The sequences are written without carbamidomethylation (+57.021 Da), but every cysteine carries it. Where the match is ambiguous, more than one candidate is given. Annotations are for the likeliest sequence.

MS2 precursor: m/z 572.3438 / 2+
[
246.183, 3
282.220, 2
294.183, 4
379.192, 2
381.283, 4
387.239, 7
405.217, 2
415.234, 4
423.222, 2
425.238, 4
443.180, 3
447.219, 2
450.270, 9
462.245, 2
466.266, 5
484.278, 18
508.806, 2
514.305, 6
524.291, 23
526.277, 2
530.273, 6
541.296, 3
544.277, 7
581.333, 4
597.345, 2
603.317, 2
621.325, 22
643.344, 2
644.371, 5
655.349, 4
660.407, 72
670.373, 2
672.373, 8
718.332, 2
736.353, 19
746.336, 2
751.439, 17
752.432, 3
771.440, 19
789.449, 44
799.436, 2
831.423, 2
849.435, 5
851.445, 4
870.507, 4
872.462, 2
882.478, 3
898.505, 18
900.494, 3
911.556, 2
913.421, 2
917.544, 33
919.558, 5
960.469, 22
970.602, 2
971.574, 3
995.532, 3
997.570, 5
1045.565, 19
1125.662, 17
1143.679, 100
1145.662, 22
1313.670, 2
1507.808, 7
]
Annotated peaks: 246.18 y2; 450.27 y4; 660.41 y6; 789.45 y7; 917.54 y8; 508.81 y9^2; 484.28 b4; 581.33 b5; 751.44 b7; 898.51 b8; 997.57 b9; 771.44 y7-H2O; 466.27 b4-H2O; 870.51 a8; 1143.68 prec; 415.23 internal PLGF; 514.31 internal PLGFV
Candidate peptides:
* [Formyl]-VVKEPLGFVK - 90%
Formula: C55H90N12O14; Explained intensity: 57%; Backbone bonds with an ion: 9 of 9; From protein: Synaptophysin (Syp, Q62277); Location: 21-30

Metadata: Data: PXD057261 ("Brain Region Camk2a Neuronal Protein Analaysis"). Derived from Mus musculus. Brain tissue sonicated in urea/SDS lysis buffer, lipid and nucleic acid removal, pre-clearing, enrichment of azide-labelled proteins on DBCO agarose beads, digestion, desalting; nanoElute C18 25 cm, 32 min gradient, timsTOF Pro DDA-PASEF. Sample conditions: extract: BONCAT-labelled protein enrichment (DBCO beads). The proteins had been digested by trypsin. MS instrument: timsTOF Pro.